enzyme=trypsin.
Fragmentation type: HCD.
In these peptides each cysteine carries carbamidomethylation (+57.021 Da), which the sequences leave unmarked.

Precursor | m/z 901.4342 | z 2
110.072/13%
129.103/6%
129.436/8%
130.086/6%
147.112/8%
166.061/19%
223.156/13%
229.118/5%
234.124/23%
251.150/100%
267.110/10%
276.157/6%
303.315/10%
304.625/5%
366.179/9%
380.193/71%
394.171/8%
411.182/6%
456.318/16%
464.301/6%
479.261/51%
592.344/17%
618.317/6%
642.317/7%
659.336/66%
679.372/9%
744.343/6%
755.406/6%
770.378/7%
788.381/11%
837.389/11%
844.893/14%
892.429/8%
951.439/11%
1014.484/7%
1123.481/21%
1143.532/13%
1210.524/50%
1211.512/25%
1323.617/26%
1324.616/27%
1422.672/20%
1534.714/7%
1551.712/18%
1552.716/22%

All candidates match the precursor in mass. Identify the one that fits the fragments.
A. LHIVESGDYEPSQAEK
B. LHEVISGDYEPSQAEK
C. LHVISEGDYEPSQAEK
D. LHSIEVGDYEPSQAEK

(B)
Number of matched b and y ions: 14 for A, 18 for B, 12 for C and 12 for D.

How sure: 0.99
Peak labels: 147.112 = y1 | 276.157 = y2 | 659.336 = y6 | 788.381 = y7 | 951.439 = y8 | 1123.481 = y10 | 1210.524 = y11 | 1323.617 = y12 | 1422.672 = y13 | 1551.712 = y14 | 844.893 = y15(2+) | 251.150 = b2 | 380.193 = b3 | 479.261 = b4 | 592.344 = b5 | 679.372 = b6 | 1014.484 = b9 | 1143.532 = b10 | 129.103 = y1-H2O | 130.086 = y1-NH3 | 642.317 = y6-NH3 | 223.156 = a2 | 892.429 = precursor-H2O(2+) | 229.118 = int. EV | 267.110 = int. HE | 366.179 = int. HEV | 110.072 = imm H | 1324.616 = y12 iso1 | 1552.716 = y14 iso1